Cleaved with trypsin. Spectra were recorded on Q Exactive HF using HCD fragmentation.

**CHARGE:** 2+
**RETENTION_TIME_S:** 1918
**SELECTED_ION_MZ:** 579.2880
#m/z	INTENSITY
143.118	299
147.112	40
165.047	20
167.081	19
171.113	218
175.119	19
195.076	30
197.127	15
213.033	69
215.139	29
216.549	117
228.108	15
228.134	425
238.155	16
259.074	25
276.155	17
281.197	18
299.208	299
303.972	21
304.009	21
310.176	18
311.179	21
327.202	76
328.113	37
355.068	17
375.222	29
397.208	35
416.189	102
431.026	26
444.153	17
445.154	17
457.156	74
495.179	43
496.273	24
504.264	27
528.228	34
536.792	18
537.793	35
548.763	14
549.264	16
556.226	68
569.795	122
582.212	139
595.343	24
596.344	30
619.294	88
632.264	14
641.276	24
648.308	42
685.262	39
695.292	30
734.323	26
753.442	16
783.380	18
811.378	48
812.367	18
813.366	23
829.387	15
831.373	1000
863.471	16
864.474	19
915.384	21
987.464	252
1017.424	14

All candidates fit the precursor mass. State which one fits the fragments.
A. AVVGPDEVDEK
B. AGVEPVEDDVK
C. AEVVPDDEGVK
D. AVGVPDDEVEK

Result: D, AVGVPDDEVEK. Totals of matched b and y ions: 9 for A, 2 for B, 2 for C and 12 for D.

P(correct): 99%
Peak assignments: 831.373 -> y(7) | 228.134 -> b(3) | 299.208 -> a(4) | 143.118 -> a(2) | 987.464 -> y(9) | 171.113 -> b(2) | 416.189 -> y(7)²⁺ | 619.294 -> y(5) | 327.202 -> b(4) | 457.156 -> internal PDDE | 556.226 -> internal PDDEV | 147.112 -> y(1) | 328.113 -> internal PDD | 375.222 -> y(3) | 504.264 -> y(4) | 734.323 -> y(6) | 813.366 -> y(7)-H2O | 276.155 -> y(2) | 197.127 -> internal VP